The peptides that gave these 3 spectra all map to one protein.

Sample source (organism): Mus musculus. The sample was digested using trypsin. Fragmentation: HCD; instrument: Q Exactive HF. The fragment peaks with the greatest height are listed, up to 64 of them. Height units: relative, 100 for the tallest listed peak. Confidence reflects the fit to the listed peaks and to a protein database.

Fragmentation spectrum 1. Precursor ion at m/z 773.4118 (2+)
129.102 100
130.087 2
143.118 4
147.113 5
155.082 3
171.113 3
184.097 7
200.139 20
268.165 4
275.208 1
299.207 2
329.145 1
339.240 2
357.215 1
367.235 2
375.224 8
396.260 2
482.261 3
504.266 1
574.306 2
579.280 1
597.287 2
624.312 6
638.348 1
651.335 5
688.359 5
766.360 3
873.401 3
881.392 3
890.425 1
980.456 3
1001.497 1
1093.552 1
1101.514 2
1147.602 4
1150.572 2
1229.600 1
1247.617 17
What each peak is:
147.113: y1 +K
375.224: y2 +K[Succinyl]
504.266: y3 +E
651.335: y4 +F
766.360: y5 +D
881.392: y6 +D
980.456: y7 +V
1093.552: y8 +L
1150.572: y9 +G
1247.617: y10 +P
624.312: y10(2+)
688.359: y11(2+) +K
171.113: b2 +VA
299.207: b3 +K
396.260: b4 +P
129.102: y1-18
130.087: y1-17
357.215: y2-18
1229.600: y10-18
143.118: a2
268.165: internal PGL
367.235: internal PGLV
482.261: internal PGLVD
597.287: internal PGLVDD
Suggested sequence: VAKPGLVDDFEK[Succinyl]K [90%]

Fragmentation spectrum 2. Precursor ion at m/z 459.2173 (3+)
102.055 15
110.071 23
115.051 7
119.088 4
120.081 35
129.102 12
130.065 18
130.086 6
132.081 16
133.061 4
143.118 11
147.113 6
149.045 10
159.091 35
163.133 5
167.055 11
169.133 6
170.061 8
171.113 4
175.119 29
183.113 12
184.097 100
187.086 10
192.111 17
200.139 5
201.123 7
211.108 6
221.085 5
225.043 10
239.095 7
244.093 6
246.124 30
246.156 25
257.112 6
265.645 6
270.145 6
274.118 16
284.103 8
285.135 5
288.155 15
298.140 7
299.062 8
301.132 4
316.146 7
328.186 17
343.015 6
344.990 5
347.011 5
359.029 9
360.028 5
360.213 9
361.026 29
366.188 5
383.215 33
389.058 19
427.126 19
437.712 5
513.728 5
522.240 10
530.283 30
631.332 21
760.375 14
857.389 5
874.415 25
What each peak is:
175.119: y1 +R
246.156: y2 +A
383.215: y3 +H
192.111: y3(2+)
530.283: y4 +F
265.645: y4(2+)
631.332: y5 +T
760.375: y6 +E
874.415: y7 +N
437.712: y7(2+)
316.146: b2 +K[Succinyl]S
366.188: y3-17
857.389: y7-17
522.240: y8-17(2+)
298.140: b2-18
201.123: a1
288.155: a2
244.093: internal NE
246.124: internal SW-28
274.118: internal SW
285.135: internal FH
301.132: internal WN
102.055: imm E
110.071: imm H
120.081: imm F
159.091: imm W
Suggested sequence: K[Succinyl]SWNETFHAR [90%]

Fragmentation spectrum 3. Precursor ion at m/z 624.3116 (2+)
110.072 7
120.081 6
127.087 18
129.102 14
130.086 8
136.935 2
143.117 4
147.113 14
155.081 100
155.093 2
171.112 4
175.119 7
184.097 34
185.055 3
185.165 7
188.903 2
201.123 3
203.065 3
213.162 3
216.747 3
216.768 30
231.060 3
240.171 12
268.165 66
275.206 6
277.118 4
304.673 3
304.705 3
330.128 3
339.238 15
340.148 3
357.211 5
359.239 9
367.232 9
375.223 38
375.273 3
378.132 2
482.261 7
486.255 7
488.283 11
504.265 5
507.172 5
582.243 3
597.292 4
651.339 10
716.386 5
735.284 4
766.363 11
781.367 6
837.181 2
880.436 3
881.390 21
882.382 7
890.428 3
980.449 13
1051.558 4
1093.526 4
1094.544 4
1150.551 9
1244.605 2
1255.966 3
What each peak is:
147.113: y1 +K
375.223: y2 +K[Succinyl]
504.265: y3 +E
651.339: y4 +F
766.363: y5 +D
881.390: y6 +D
980.449: y7 +V
1093.526: y8 +L
1150.551: y9 +G
155.081: b2 +PG
268.165: b3 +L
367.232: b4 +V
482.261: b5 +D
597.292: b6 +D
129.102: y1-18
130.086: y1-17
357.211: y2-18
486.255: y3-18
127.087: a2
240.171: a3
339.238: a4
143.117: internal GL-28
171.112: internal GL
203.065: internal DD-28
231.060: internal DD
277.118: internal FE
330.128: internal VDD
378.132: internal DDF
507.172: internal DDFE
120.081: imm F
Suggested sequence: PGLVDDFEK[Succinyl]K [90%]

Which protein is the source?
ATP synthase peripheral stalk subunit d, mitochondrial (Atp5pd, Q9DCX2).

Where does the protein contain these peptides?
KSWNETFHAR (32-41), VAKPGLVDDFEKK (61-73), PGLVDDFEKK (64-73).

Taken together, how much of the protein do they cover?
covered=23; length=161 residues; coverage=14%